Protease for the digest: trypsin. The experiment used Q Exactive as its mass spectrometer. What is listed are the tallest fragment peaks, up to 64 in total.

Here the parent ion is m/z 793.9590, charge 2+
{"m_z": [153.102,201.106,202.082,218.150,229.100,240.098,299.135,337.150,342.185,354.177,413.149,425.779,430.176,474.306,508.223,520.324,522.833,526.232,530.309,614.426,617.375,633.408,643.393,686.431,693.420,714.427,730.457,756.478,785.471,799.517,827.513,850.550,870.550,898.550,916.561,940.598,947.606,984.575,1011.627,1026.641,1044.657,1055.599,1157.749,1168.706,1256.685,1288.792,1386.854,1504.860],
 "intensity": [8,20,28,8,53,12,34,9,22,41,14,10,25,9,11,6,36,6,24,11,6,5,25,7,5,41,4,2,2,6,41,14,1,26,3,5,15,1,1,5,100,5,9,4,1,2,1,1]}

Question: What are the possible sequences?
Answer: SNPMLPPHVVLAIAK
Confidence: 99%

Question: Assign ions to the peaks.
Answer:
  201.106 internal-PM-CO
  202.082 b2
  218.150 y2
  229.100 internal-PM
  299.135 b3
  342.185 internal-PML
  413.149 b4-NH3
  425.779 y8^2
  430.176 b4
  474.306 y9^2
  522.833 y10^2
  526.232 b5-NH3
  530.309 internal-PPHVV
  614.426 y6
  617.375 internal-PHVVLA
  643.393 internal-PPHVVL
  693.420 y13^2
  850.550 y8
  947.606 y9
  1044.657 y10
  1157.749 y11
  1256.685 b12
  1288.792 y12